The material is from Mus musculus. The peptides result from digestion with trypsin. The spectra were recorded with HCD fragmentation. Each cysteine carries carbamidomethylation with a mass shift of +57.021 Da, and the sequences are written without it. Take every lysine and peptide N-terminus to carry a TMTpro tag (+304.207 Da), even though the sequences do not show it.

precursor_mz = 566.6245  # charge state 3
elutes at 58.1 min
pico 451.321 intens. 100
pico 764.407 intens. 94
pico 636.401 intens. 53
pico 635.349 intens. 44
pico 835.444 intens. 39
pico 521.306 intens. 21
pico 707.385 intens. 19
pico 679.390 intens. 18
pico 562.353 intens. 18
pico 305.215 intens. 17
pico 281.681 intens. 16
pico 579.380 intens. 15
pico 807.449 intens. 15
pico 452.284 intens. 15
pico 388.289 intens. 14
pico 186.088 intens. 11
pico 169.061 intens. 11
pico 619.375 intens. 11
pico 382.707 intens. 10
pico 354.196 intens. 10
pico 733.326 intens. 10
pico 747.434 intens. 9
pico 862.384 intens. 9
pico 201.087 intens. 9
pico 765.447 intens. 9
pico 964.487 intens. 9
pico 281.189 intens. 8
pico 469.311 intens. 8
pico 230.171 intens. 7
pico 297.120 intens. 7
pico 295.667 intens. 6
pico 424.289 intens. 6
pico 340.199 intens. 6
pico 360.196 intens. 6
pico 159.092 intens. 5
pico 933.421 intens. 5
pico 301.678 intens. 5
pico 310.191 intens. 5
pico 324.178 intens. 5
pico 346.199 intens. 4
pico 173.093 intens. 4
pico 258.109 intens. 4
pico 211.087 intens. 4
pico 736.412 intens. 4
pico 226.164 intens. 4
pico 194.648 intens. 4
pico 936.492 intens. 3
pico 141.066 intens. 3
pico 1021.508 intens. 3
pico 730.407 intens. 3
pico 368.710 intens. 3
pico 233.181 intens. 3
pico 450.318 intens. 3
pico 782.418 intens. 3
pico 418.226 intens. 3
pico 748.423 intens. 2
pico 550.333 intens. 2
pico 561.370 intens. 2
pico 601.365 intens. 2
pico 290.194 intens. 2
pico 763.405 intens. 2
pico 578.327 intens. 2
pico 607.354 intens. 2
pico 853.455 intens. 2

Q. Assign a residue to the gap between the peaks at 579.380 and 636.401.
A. The step is 57.021; glycine (G) has residue mass 57.021 and matches it.

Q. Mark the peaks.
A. 159.09 -> W immonium, 173.09 -> int(AE-28), 186.09 -> int(GQ), 201.09 -> int(AE), 226.16 -> y1^2+, 258.11 -> int(GAE), 281.68 -> y2-17^2+, 290.19 -> y2^2+, 305.22 -> cleaved tag, 310.19 -> y3-17^2+, 424.29 -> a1, 451.32 -> y1, 452.28 -> b1, 521.31 -> b2-98, 561.37 -> y2-18, 562.35 -> y2-17, 579.38 -> y2, 619.38 -> y3-17, 636.40 -> y3, 707.39 -> b3-98, 747.43 -> y4-18, 748.42 -> y4-17, 764.41 -> b4-98, 765.45 -> y4, 835.44 -> b5-98, 862.38 -> b4, 933.42 -> b5, 964.49 -> b6-98, 1021.51 -> b7-98

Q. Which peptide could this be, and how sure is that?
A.
  FS[Phospho]WGAEGQK: 99%

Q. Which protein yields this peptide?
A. Isoform 4 of Myelin basic protein (Mbp, P04370-4), residues 138 to 146 (shared; other genes: 1).

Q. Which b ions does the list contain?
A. b1, b4 and b5.

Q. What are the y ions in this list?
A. y1, y2, y3 and y4.